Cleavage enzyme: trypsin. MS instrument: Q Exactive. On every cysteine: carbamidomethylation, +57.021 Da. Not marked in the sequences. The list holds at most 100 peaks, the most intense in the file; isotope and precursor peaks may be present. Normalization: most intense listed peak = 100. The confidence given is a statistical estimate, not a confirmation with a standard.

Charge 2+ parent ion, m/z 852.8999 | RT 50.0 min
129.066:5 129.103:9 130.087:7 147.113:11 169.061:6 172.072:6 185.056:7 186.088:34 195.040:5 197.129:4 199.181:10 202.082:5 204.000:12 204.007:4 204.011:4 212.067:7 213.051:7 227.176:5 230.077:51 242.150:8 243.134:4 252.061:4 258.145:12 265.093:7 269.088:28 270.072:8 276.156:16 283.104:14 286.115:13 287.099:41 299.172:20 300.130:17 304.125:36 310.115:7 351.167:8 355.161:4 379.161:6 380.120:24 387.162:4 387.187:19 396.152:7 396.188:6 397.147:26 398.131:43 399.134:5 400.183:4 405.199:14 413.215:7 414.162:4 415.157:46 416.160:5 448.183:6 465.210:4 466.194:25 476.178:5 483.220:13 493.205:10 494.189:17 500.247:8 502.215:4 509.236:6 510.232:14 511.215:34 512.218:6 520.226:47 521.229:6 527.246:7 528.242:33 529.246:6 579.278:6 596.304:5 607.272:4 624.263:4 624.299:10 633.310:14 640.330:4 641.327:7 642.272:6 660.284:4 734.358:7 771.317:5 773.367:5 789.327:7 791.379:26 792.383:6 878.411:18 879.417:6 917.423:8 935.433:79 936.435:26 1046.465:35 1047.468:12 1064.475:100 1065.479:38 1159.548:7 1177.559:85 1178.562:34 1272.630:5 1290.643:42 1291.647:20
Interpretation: DNGQLIEGSGTIDEEK [high]
PTMs: none; Molecular formula: C69H113N19O31; Precursor mass error: +0.2 ppm; Explained intensity: 79%; Cleavages seen: 14 of 15; Residues whose order the peaks leave open: D1-N2
Fragment matches:
y1-H2O	129.103
y1-NH3	130.087
y1	147.113
NG internal	172.072
GQ internal	186.088
LI-CO internal	199.181
a2	202.082
b2-H2O	212.067
b2-NH3	213.051
LI internal	227.176
b2	230.077
QL internal	242.150
IE internal	243.134
y2-H2O	258.145
b3-H2O	269.088
b3-NH3	270.072
y2	276.156
b3	287.099
GQL internal	299.172
NGQ internal	300.130
a4	387.162
y3-H2O	387.187
b4-H2O	397.147
b4-NH3	398.131
b4-NH3 iso1	399.134
y3	405.199
NGQL internal	413.215
b4	415.157
b4 iso1	416.160
a5	500.247
y4-H2O	502.215
b5-H2O	510.232
b5-NH3	511.215
b5-NH3 iso1	512.218
y4	520.226
y4 iso1	521.229
b5	528.242
b5 iso1	529.246
b6-NH3	624.299
y5	633.310
b6	641.327
y6	734.358
y7-H2O	773.367
y7	791.379
y7 iso1	792.383
y8	878.411
y8 iso1	879.417
y9-H2O	917.423
y9	935.433
y9 iso1	936.435
y10-H2O	1046.465
y10-H2O iso1	1047.468
y10	1064.475
y10 iso1	1065.479
y11-H2O	1159.548
y11	1177.559
y11 iso1	1178.562
y12-H2O	1272.630
y12	1290.643
y12 iso1	1291.647